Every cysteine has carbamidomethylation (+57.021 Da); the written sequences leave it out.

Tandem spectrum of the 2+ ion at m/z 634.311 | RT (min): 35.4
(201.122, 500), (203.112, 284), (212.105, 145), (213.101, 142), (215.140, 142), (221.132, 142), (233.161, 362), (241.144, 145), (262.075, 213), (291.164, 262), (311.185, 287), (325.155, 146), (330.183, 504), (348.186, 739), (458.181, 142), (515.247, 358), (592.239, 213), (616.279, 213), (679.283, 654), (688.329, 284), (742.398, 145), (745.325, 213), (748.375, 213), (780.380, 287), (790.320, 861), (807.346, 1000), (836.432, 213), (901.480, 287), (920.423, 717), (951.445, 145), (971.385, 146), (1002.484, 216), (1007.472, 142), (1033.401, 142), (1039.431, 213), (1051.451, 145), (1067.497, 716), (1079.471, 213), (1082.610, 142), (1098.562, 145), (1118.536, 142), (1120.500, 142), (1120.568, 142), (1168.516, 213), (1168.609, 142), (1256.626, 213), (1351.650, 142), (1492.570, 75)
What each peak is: 291.164 y_3 +SGK, 679.283 y_7, 807.346 y_8 +Q, 1067.497 y_10 +FI, 201.122 b_2 +VT, 348.186 b_3 +F, 920.423 b_8, 790.320 y_8-17, 330.183 b_3-18
First choice: VTFIQSEDGSGK [tentative, 50%]; VTFLQSEDGSGK [tentative, 50%]
Precursor neutral mass: 1266.607 Da

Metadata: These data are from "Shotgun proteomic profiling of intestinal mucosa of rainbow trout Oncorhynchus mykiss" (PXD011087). Species sampled: Oncorhynchus mykiss. Experimental condition: material: posterior intestinal mucosa; treatment: Yersinia ruckeri biotype 2 (A7959-11) bath exposure; time: 3 days post exposure; extract: FASP tryptic digest. The protease used was trypsin. MS/MS acquired on TripleTOF 5600.